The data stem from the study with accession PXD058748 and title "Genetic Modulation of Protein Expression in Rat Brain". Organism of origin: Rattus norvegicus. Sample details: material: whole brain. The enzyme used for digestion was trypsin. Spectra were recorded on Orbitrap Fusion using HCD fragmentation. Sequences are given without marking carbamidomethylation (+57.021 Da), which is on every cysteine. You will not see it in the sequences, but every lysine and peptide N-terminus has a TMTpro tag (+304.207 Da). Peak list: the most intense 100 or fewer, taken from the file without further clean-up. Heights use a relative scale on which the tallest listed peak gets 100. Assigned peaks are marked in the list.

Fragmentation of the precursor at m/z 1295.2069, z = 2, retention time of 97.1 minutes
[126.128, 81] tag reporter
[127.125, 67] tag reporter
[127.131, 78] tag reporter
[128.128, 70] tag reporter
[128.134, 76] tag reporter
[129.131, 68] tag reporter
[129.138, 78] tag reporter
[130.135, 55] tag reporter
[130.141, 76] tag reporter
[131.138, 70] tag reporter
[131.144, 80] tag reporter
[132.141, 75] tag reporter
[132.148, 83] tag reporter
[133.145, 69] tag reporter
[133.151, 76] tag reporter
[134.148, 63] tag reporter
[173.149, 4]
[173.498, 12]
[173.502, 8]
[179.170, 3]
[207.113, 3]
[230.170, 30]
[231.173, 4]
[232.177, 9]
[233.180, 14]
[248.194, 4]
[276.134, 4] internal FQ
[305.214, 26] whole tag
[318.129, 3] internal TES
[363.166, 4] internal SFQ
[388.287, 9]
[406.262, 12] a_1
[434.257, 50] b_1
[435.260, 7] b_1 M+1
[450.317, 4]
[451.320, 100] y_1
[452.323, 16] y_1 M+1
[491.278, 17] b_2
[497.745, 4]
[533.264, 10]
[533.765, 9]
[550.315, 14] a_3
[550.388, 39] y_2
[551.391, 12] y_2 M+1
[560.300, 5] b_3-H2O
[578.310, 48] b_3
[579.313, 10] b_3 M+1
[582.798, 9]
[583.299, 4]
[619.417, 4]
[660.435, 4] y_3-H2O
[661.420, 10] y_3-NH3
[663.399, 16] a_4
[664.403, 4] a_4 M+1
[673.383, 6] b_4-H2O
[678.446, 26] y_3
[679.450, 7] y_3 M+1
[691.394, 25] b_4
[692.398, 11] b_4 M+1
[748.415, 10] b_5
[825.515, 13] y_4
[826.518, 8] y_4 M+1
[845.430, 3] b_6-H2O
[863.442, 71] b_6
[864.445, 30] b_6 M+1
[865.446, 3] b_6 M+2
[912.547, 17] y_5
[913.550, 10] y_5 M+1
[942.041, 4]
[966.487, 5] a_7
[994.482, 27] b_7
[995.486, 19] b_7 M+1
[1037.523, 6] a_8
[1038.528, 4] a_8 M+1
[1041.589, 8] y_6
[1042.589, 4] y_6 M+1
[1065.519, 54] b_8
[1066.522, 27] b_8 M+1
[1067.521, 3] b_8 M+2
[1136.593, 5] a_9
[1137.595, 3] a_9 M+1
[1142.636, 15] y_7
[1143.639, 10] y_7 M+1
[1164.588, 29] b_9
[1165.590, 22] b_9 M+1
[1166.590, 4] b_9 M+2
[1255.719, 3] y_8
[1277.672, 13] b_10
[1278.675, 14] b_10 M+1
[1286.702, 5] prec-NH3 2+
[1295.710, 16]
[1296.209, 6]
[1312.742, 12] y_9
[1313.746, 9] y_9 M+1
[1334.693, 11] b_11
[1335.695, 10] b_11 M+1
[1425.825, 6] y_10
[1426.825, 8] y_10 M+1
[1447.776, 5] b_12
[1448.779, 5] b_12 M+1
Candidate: EGSIGDMAVLGITESFQVK [99%]
Theoretical neutral mass: 2588.4017 Da
Intensity explained: 93%
Cleavages seen: 18 of 18
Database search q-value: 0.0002
From protein: T-complex protein 1 subunit beta (Cct2, Q5XIM9)
Residues: 482-500
Observed mass: 2588.399 Da
Residues whose order the peaks leave open: none